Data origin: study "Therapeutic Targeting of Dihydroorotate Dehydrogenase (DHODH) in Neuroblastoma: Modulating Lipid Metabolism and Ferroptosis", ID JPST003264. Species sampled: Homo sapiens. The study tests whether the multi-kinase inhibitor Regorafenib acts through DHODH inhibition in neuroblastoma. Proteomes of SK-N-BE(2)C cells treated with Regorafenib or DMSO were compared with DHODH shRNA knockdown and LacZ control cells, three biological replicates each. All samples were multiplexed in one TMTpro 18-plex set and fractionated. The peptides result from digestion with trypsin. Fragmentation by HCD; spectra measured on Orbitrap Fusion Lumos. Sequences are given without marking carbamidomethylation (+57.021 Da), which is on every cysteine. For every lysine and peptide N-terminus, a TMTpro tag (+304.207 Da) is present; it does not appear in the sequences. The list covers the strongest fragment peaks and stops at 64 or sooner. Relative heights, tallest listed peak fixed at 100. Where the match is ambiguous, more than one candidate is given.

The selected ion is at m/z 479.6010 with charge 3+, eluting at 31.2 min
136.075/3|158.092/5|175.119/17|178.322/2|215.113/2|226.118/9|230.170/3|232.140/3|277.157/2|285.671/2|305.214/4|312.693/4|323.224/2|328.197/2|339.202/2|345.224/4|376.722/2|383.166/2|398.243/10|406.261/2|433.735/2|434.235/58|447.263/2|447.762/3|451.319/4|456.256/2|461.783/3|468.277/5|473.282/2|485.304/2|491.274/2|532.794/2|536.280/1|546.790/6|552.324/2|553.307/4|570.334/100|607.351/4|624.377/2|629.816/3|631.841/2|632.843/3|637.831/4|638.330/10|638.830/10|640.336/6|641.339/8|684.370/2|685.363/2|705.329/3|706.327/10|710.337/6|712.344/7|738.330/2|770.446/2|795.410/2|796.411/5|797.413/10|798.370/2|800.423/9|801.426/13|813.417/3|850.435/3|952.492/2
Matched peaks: 175.119 -> y1 +R | 232.140 -> y2 +G | 345.224 -> y3 +L | 473.282 -> y4 +Q | 570.334 -> y5 +P | 285.671 -> y5^2 | 685.363 -> y6 +D | 813.417 -> y7 +Q | 468.277 -> b1 +Y | 624.377 -> b2 +R | 312.693 -> b2^2 | 376.722 -> b3^2 +Q | 434.235 -> b4^2 +D | 546.790 -> b6^2 +PQ | 631.841 -> b8^2 +LG | 158.092 -> y1-NH3 | 215.113 -> y2-NH3 | 328.197 -> y3-NH3 | 456.256 -> y4-NH3 | 553.307 -> y5-NH3 | 277.157 -> y5-NH3^2 | 795.410 -> y7-H2O | 952.492 -> y8-NH3 | 607.351 -> b2-NH3 | 850.435 -> b4-NH3 | 226.118 -> internal PQ | 339.202 -> internal PQL | 136.075 -> imm Y | 305.214 -> whole tag
Suggested sequence: YRQDPQLGR [99%]
PTMs: only the fixed ones; Molecular formula: C56[13C]7H102N18[15N]2O18; Theoretical neutral mass: 1435.7857 Da; Share of listed intensity explained: 62%; Bond coverage: 8 of 8; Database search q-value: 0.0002; Source protein: Nucleotide exchange factor SIL1 (SIL1, Q9H173); Protein positions: 412-420